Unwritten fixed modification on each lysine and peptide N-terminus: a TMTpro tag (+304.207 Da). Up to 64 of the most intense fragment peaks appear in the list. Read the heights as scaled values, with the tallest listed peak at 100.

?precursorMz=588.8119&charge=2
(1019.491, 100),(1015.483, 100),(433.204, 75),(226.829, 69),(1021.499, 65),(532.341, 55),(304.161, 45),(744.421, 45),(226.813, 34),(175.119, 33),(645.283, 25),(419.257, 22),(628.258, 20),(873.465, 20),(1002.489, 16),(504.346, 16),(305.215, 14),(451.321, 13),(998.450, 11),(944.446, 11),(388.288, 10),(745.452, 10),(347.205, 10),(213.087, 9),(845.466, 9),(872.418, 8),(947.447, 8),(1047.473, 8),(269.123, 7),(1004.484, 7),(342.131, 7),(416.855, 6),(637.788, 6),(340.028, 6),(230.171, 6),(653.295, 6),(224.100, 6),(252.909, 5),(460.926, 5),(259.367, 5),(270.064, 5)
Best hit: NLPDEER (prob. 0.99)
Chemical formula: C43[13C]7H82N12[15N]2O18
Monoisotopic mass: 1175.6107 Da
Error: -1.2 ppm
Matched intensity: 41%
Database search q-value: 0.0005
Source protein: ABC-type nitrate transporter, ATP-binding protein (nrtC, Q6MLI7)
Position in protein: 121-127
Organism: Bdellovibrio bacteriovorus
Order taken from the database: P3-D4
Peaks accounted for: 175.119 is y1, 304.161 is y2, 433.204 is y3, 645.283 is y5, 419.257 is b1, 532.341 is b2, 744.421 is b4, 873.465 is b5, 628.258 is y5-NH3, 504.346 is a2, 845.466 is a5, 342.131 is int(PDE), 305.215 is cleaved tag

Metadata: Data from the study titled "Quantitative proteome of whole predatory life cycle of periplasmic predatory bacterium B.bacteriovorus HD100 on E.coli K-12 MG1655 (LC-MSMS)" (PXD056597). Organism: Bdellovibrio bacteriovorus HD100. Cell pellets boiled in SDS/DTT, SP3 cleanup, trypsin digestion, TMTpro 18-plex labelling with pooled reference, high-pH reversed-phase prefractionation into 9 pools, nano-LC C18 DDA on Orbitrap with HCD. The sample: strain: HD100 and K-12 MG1655; material: cell pellet; genotype: wild type; medium: Ca/HEPES buffer. The proteins were cleaved with trypsin. The mass spectrometer used for acquisition was Orbitrap Fusion Lumos.